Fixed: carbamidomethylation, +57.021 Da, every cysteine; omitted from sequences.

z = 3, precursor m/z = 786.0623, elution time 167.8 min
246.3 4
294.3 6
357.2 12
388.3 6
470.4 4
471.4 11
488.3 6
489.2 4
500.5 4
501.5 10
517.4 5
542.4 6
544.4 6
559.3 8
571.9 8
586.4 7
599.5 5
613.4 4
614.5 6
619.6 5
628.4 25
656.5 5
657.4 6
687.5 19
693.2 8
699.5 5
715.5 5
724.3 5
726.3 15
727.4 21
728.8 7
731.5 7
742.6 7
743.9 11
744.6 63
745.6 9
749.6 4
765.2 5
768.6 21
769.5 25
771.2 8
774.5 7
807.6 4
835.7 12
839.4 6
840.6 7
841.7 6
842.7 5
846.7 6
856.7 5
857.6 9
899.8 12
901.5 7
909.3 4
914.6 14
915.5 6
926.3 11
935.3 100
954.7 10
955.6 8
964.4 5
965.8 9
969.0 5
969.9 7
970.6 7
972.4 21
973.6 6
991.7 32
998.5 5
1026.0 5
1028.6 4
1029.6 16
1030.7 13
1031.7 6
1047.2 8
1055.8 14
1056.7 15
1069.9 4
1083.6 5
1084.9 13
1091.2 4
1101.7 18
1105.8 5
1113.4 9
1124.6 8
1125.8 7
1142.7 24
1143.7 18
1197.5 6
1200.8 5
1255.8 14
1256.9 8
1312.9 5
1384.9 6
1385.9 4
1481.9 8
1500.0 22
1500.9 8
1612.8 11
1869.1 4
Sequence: ISVGIEDAEDLLEDIGQALENI
Match probability: 99%
Modifications: none | Molecular formula: C101H166N24O40 | Mass error: -1.8 ppm | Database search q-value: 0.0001 | Protein match: Cystathionine gamma-lyase (mccB, O05394) | Location: 358-379 | Species: Bacillus subtilis | Stretches of unproven order: I1-G4, I5-E6, D7-E9
Interpreted peaks: 246.3 y2; 357.2 b4; 471.4 y4-NH3; 488.3 y4; 559.3 y5; 571.9 b11(2+); 599.5 b6; 628.4 b12(2+); 687.5 y6; 693.2 b13(2+); 727.4 y7-NH3; 744.6 y7; 745.6 y7+i; 835.7 b16(2+); 840.6 y8-NH3; 857.6 y8; 899.8 b17(2+); 914.6 b9; 915.5 b9+i; 926.3 b18-H2O(2+); 935.3 b18(2+); 954.7 y9-H2O; 972.4 y9; 973.6 y9+i; 991.7 b19(2+); 1029.6 b10; 1030.7 b10+i; 1047.2 b20-H2O(2+); 1083.6 y10-H2O; 1101.7 y10; 1113.4 b21(2+); 1124.6 b11-H2O; 1142.7 b11; 1143.7 b11+i; 1255.8 b12; 1256.9 b12+i; 1384.9 b13; 1385.9 b13+i; 1481.9 b14-H2O; 1500.0 b14; 1500.9 b14+i; 1612.8 b15; 1869.1 b18

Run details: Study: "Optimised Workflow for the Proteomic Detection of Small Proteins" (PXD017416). Origin (species): Bacillus subtilis subsp. subtilis str. 168. Proteolytic enzyme: trypsin. Fragmentation method: CID. The fragment scans are low resolution (about ±0.5 m/z).